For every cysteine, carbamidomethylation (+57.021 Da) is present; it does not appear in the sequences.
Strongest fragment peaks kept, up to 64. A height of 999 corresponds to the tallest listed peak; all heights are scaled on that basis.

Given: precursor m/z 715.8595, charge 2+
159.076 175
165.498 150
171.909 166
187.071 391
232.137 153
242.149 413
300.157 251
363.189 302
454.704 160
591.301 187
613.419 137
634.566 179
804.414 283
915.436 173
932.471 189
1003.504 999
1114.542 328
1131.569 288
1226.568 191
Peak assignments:
a2 159.076
b2 187.071
LQ internal 242.149
b3 300.157
y3 363.189
y5 591.301
y7 804.414
y8 932.471
y9 1003.504
y10-NH3 1114.542
y10 1131.569
Sequence: GELQAQNVEVSEK, 99%
Formula: C59H99N17O24
Monoisotopic mass: 1429.7049 Da
Bond coverage: 7 of 12
Precursor neutral mass: 1429.704 Da
Order not shown by the fragments: G1-E2, N7-V8, E9-V10, S11-K13

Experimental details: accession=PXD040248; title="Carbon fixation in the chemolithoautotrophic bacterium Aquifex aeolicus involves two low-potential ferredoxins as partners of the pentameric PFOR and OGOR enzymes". The sample under study is from Aquifex aeolicus. Experimental condition: strain: VF5; material: cells; medium: SME mineral medium with thiosulfate under H2/CO2; time: late exponential phase; extract: total protein extract (5% SDS), S-Trap digestion. Enzyme used for proteolysis: trypsin. Tandem mass spectra were obtained on Q Exactive by means of HCD fragmentation.